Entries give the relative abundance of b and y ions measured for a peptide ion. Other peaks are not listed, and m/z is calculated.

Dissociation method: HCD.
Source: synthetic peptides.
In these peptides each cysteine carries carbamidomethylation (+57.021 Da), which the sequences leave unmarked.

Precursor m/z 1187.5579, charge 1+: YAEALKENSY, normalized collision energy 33
235.108 36 b2
269.113 3 y2
364.150 65 b3
383.156 3 y3
435.187 100 b4
548.271 43 b5
640.294 79 y5
676.366 14 b6
753.378 22 y6
805.409 67 b7
824.415 14 y7
919.452 27 b8
953.457 8 y8
1006.484 18 b9
1024.495 6 y9

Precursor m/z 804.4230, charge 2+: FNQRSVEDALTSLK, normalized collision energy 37
147.113 57 y1
260.197 28 y2
262.119 6 b2
347.229 25 y3
448.277 22 y4
488.728 36 b8(2+)
524.246 27 b9(2+)
546.278 9 b4
631.312 8 b11(2+)
632.398 9 y6
732.379 9 b6
747.425 5 y7
861.421 22 b7
976.448 100 b8
1047.485 82 b9
1062.568 5 y10
1160.569 25 b10
1261.617 7 b11
1348.649 18 b12

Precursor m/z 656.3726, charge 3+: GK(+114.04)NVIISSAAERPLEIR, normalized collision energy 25
175.119 1 y1
288.203 7 y2
300.167 12 b2
414.210 6 b3
513.278 9 b4
571.320 3 y10(2+)
614.836 16 y11(2+)
626.362 5 b5
671.378 35 y12(2+)
727.920 72 y13(2+)
739.446 2 b6
777.454 29 y14(2+)
834.476 100 y15(2+)
840.457 3 b15(2+)

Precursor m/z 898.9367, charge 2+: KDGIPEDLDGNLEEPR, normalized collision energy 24
175.119 1 y1
244.129 28 b2
272.172 22 y2
301.151 2 b3
401.214 5 y3
414.235 42 b4
511.287 1 b5
530.257 2 y4
640.330 3 b6
643.341 1 y5
692.323 20 y12(2+)
748.865 1 y13(2+)
755.357 9 b7
763.354 1 b14(2+)
777.376 4 y14(2+)
814.405 22 y7
834.889 1 y15(2+)
868.441 4 b8
929.432 6 y8
983.468 13 b9
1042.516 12 y9
1157.543 5 y10
1267.616 2 b12
1286.586 2 y11
1383.639 100 y12
1396.659 4 b13
1525.702 12 b14
1553.744 6 y14
1668.771 5 y15

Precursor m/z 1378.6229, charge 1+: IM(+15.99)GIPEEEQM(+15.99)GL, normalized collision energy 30
189.123 2 y2
261.127 11 b2
318.148 22 b3
336.159 9 y3
431.232 15 b4
464.217 10 y4
593.260 3 y5
657.328 3 b6
786.370 4 b7
915.413 4 b8
948.398 100 y8
1043.471 4 b9
1061.482 2 y9
1118.503 2 y10
1190.507 2 b10

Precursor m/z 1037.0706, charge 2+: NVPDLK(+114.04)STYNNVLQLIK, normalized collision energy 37
147.113 48 y1
214.119 53 b2
260.197 48 y2
311.171 7 b3
373.281 43 y3
501.340 47 y4
539.282 5 b5
614.424 64 y5
623.807 34 b10(2+)
713.492 15 y6
767.933 5 y12(2+)
827.535 22 y7
930.515 11 y15(2+)
941.578 37 y8
1104.641 33 y9
1205.689 44 y10
1246.606 29 b10
1292.721 100 y11
1360.649 7 b11
1534.859 17 y12
1647.943 8 y13
1860.023 5 y15

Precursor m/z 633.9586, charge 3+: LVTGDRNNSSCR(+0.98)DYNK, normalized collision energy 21
213.160 25 b2
314.207 2 b3
479.241 2 b9(2+)
765.323 1 y12(2+)
793.834 7 y13(2+)
844.358 100 y14(2+)
856.362 2 y6
893.892 5 y15(2+)
943.394 2 y7

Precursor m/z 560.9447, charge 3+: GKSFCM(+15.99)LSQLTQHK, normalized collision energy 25
147.113 9 y1
186.124 28 b2
257.143 5 y4(2+)
273.156 2 b3
284.172 9 y2
313.685 8 y5(2+)
364.149 9 b6(2+)
377.714 6 y6(2+)
412.230 5 y3
420.224 2 b4
420.691 8 b7(2+)
421.230 8 y7(2+)
464.207 17 b8(2+)
513.278 35 y4
528.236 5 b9(2+)
551.290 3 y9(2+)
580.255 5 b5
584.778 2 b10(2+)
626.362 34 y5
631.305 15 y10(2+)
635.302 2 b11(2+)
704.839 16 y11(2+)
727.290 13 b6
748.355 100 y12(2+)
754.421 24 y6
767.861 7 b13(2+)
840.374 7 b7
841.453 25 y7
927.406 3 b8
954.537 2 y8
1055.465 8 b9

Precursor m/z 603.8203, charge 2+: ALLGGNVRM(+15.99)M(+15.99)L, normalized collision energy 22
185.128 38 b2
279.137 3 y2
298.213 17 b3
355.234 6 b4
412.255 2 b5
426.173 3 y3
426.707 2 y7(2+)
455.218 8 y8(2+)
464.755 1 b9(2+)
511.760 100 y9(2+)
526.298 2 b6
538.273 10 b10(2+)
568.302 7 y10(2+)
582.274 14 y4
625.367 4 b7
681.342 4 y5
781.468 2 b8
795.385 3 y6
852.407 8 y7
909.428 32 y8
1022.512 13 y9

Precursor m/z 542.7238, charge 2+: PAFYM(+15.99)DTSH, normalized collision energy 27
156.077 50 y1
169.097 87 b2
243.109 9 y2
316.166 31 b3
344.156 20 y3
385.145 11 y6(2+)
458.679 21 y7(2+)
459.183 27 y4
479.229 10 b4
606.219 26 y5
741.291 13 b6
769.282 53 y6
916.351 100 y7
987.388 58 y8

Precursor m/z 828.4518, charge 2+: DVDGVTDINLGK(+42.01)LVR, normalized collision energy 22
175.119 17 y1
215.103 8 b2
274.187 11 y2
330.130 4 b3
387.151 26 b4
387.271 20 y3
486.219 37 b5
557.377 6 y4
585.846 5 y10(2+)
587.267 12 b6
614.398 34 y5
635.380 1 y11(2+)
663.891 7 y12(2+)
702.294 9 b7
721.404 16 y13(2+)
727.482 13 y6
815.378 19 b8
841.525 47 y7
929.421 6 b9
954.609 15 y8
1042.505 14 b10
1069.636 28 y9
1099.527 3 b11
1170.684 100 y10
1269.632 8 b12
1326.774 4 y12
1382.716 5 b13
1441.801 4 y13
1481.785 7 b14

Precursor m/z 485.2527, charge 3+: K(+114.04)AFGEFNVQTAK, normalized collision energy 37
147.113 61 y1
218.150 45 y2
314.182 44 b2
319.198 91 y3
447.256 71 y4
461.251 58 b3
518.272 36 b4
546.325 73 y5
647.315 100 b5
654.323 3 b11(2+)
660.367 66 y6
794.383 23 b6
807.436 15 y7
908.426 12 b7
993.500 4 y9

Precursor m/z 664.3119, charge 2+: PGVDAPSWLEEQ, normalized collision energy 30
147.076 100 y1
155.081 5 b2
254.150 14 b3
276.119 35 y2
369.177 28 b4
405.162 12 y3
440.214 49 b5
518.246 19 y4
537.267 9 b6
624.299 20 b7
704.325 5 y5
810.378 51 b8
888.410 29 y7
923.462 31 b9
1052.505 37 b10
1181.547 18 b11

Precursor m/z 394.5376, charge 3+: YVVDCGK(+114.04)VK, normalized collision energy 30
147.113 45 y1
244.663 3 y3(2+)
246.181 42 y2
263.139 62 b2
353.189 15 y5(2+)
362.207 9 b3
410.703 3 y6(2+)
477.234 6 b4
488.319 43 y3
545.341 56 y4
705.371 53 y5
820.398 100 y6
919.467 10 y7